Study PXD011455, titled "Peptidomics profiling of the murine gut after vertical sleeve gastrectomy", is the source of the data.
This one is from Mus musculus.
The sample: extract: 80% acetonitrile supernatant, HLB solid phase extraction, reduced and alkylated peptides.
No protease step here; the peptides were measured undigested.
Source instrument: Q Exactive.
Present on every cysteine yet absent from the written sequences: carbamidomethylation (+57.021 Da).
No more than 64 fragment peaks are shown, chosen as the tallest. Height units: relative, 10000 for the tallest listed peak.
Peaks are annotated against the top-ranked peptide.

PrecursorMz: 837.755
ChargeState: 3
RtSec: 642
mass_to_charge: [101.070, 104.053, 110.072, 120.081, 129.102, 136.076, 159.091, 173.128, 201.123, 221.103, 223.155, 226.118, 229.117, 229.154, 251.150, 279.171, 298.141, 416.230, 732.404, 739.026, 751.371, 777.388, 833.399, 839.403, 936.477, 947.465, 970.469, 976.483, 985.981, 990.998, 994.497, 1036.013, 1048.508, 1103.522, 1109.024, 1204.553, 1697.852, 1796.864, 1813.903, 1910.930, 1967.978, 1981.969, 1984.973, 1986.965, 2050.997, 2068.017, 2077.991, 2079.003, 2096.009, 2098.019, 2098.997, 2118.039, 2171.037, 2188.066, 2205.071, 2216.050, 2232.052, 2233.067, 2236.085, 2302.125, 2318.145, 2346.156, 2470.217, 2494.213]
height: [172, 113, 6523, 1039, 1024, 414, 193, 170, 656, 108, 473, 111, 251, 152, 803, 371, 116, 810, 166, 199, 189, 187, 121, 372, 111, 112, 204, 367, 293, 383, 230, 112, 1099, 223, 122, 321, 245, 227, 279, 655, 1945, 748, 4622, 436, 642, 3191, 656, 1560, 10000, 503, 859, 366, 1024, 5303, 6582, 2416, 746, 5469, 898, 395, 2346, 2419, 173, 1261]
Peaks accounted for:
| m/z | ion |
|---|---|
| 279.171 | y2 |
| 416.230 | y3 |
| 732.404 | y12 2+ |
| 229.117 | b2 |
| 1204.553 | b10 |
| 1910.930 | b16 |
| 2096.009 | b18 |
| 1048.508 | b18 2+ |
| 2233.067 | b19 |
| 2346.156 | b20 |
| 298.141 | b3-H2O |
| 947.465 | b16-NH3 2+ |
| 2077.991 | b18-H2O |
| 2216.050 | b19-NH3 |
| 201.123 | a2 |
| 2068.017 | a18 |
| 2205.071 | a19 |
| 2318.145 | a20 |
| 223.155 | internal-HL-CO |
| 251.150 | internal-HL |
| 101.070 | Q immonium |
| 104.053 | M immonium |
| 110.072 | H immonium |
| 120.081 | F immonium |
| 2079.003 | b18-H2O isotope |
Putative peptide: DLSIRCGMDRFKVFANGQHLF
Confidence: probable
Not ruled out: n/a
Mods: only the fixed ones
Theoretical neutral mass: 2510.2311 Da
Cleavages seen: 7 of 20
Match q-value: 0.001
From protein: Galectin-4 (Lgals4, Q8K419)
Position in protein: 278-298
Taxon: Mus musculus